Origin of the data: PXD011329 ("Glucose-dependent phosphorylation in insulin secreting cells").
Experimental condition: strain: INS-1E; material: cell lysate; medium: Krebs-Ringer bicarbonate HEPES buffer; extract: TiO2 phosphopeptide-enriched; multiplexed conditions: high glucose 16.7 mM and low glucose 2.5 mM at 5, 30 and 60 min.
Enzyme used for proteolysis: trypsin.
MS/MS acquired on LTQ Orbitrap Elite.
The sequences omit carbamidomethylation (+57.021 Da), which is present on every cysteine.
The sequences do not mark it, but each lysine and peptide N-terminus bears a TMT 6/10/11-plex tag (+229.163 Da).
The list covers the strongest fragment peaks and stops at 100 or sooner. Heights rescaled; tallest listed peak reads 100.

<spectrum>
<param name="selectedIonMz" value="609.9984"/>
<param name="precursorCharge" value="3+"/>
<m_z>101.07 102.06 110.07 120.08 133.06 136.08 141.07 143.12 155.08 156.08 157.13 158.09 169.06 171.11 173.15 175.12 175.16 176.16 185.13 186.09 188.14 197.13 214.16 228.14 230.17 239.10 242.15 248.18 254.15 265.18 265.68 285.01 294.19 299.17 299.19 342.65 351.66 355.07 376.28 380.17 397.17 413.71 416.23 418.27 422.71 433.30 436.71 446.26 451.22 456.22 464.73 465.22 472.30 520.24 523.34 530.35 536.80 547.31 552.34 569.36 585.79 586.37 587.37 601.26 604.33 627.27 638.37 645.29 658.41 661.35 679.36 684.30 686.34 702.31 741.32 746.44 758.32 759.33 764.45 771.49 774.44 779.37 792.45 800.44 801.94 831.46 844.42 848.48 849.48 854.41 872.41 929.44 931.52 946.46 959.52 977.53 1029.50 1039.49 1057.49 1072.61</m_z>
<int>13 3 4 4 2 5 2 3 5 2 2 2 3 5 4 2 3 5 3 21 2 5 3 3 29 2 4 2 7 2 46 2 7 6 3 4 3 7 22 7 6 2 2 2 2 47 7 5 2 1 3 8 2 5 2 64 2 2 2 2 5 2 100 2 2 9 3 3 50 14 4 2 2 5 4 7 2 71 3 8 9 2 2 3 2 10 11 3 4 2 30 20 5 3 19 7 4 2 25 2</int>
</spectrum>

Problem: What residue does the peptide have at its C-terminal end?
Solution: It is lysine (K).

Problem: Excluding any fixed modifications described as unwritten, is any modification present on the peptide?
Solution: Yes, list phosphorylation on S1.

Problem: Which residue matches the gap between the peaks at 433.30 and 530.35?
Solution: Here the gap is 97.05, a match for proline (P) with its residue mass of 97.05.

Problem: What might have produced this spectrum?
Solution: S(ph)FTGGLGQLAGPGK (99%)

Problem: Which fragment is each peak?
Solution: imm(Q) 101.07 | imm(F) 120.08 | internal-GL-CO 143.12 | internal-GP 155.08 | internal-LA-CO 157.13 | internal-GQ-CO 158.09 | internal-GL 171.11 | internal-LA 185.13 | internal-GQ 186.09 | internal-QL-CO 214.16 | internal-GGL 228.14 | tag ion 230.17 | internal-QL 242.15 | y(3)++ 265.68 | y(4)++ 294.19 | internal-LGQ 299.17 | y(1)+ 376.28 | b(1)+ 397.17 | y(2)+ 433.30 | b(2)-H3PO4+ 446.26 | y(3)+ 530.35 | b(3)-H3PO4+ 547.31 | y(4)-H2O+ 569.36 | y(4)+ 587.37 | b(3)-H2O+ 627.27 | b(3)+ 645.29 | y(5)+ 658.41 | b(5)-H3PO4+ 661.35 | b(4)-H2O+ 684.30 | b(4)+ 702.31 | b(5)-H2O+ 741.32 | b(5)+ 759.33 | y(6)+ 771.49 | b(6)-H3PO4+ 774.44 | b(7)-H3PO4+ 831.46 | a(6)+ 844.42 | b(6)-H2O+ 854.41 | b(6)+ 872.41 | b(7)+ 929.44 | b(8)-H3PO4+ 959.52 | a(8)+ 1029.50 | b(8)-H2O+ 1039.49 | b(8)+ 1057.49 | b(9)-H3PO4+ 1072.61

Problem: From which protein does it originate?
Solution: TSC22 domain family protein 4 (Tsc22d4, Q3B8N7), residues 165 to 178.